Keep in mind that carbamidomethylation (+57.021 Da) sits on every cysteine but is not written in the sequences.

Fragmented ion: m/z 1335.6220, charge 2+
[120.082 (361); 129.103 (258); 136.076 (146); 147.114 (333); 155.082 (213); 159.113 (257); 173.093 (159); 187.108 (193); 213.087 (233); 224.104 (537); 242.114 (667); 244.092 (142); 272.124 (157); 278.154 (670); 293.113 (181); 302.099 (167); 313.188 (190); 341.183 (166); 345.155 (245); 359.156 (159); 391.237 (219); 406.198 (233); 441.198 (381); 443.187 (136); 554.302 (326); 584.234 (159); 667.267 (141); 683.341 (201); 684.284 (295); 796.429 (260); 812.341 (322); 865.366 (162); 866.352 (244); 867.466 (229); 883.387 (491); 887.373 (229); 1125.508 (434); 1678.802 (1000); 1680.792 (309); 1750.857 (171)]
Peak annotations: y1 (147.11), y2 (278.15), y3 (391.24), y4 (554.30), y5 (683.34), y6 (796.43), y7 (867.47), y14 (1678.80), b2 (173.09), y1-18 (129.10), b2-18 (155.08), b3-18 (242.11), b4-18 (341.18), int(SV-28) (159.11), int(SV) (187.11), int(PD) (213.09), int(NE) (244.09), int(VGD) (272.12), int(EY) (293.11), int(GDE) (302.10), int(QAL) (313.19), int(SVGD) (359.16), int(LEY) (406.20), int(PDLD) (441.20), int(NEQA) (443.19), int(PDLDNE) (684.28), immonium F (120.08), immonium Y (136.08)
Peptide: ATSVGDEGGFAPDLDNEQALEYIMK
ID confidence: high
Matched intensity: 70%
Bond coverage: 9 of 24
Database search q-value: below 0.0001
From protein: Enolase (eno, A0AAE6M6D2)
Position in protein: 199-223
Neutral mass: 2669.229 Da
Residues whose order the peaks leave open: A1-T2, S3-A11, P12-Q18

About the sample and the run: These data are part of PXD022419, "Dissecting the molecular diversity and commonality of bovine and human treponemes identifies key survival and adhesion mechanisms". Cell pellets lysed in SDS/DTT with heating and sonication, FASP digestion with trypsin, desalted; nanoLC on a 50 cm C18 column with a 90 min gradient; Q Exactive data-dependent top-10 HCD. Recorded for this sample: material: cell pellet. Digestion was done with trypsin. For these measurements the instrument was Q Exactive.